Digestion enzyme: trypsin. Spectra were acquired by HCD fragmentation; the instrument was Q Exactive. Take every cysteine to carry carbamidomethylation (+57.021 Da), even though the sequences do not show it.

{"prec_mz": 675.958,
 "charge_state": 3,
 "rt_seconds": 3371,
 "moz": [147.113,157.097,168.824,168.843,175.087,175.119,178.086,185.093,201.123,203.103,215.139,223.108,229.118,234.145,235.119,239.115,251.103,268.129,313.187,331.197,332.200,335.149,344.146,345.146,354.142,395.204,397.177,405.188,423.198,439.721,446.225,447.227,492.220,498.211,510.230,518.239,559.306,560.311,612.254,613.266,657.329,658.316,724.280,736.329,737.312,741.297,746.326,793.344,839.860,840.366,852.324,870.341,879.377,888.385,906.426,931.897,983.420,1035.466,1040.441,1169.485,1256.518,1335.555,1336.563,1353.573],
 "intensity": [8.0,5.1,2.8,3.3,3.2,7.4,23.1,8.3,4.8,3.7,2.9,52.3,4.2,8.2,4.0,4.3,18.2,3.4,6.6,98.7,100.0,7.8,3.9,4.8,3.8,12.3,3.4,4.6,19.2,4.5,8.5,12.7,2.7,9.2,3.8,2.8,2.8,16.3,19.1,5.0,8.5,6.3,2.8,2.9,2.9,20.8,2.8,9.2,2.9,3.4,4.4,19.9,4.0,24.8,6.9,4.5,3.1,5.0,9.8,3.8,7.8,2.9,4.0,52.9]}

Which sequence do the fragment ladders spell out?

From precursor m/z 675.958 and charge 3+, the neutral mass comes to 2024.852 Da.

y series, read from the C-terminus, starting from water plus a proton (19.018):
y1 175.119: +156.101 = R
y2 335.149: +160.030 = C(+57.02)
y3 498.211: +163.062 = Y
y4 612.254: +114.043 = N
y5 741.297: +129.043 = E
y6 870.341: +129.044 = E
y7 983.420: +113.079 = L/I
y8 1040.441: +57.021 = G
y9 1169.485: +129.044 = E
y10 1256.518: +87.033 = S
y11 1353.573: +97.055 = P
Remainder from the last y ion to MH+: 672.29 = a gap of unknown composition

That gives [gap 672.29]PSEGLEENYCR; these steps do not settle the rest. L is written for L/I.

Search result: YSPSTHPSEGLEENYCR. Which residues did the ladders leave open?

The gap of 672.29 is YSPSTH, calculated 672.287.
The whole peptide comes to 2024.853 Da, against 2024.852 measured.

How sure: 99%
Fragment annotation: {"175.119": "y1", "223.108": "a2", "251.103": "b2", "335.149": "y2", "423.198": "int PSTH", "492.220": "y7++", "498.211": "y3", "612.254": "y4", "737.312": "y12-NH3++", "741.297": "y5", "839.860": "y14++", "840.366": "y14++ isotope", "852.324": "y6-H2O", "870.341": "y6", "879.377": "y15-H2O++", "888.385": "y15++", "931.897": "y16++", "983.420": "y7", "1040.441": "y8", "1169.485": "y9", "1256.518": "y10", "1335.555": "y11-H2O", "1336.563": "y11-H2O isotope", "1353.573": "y11"}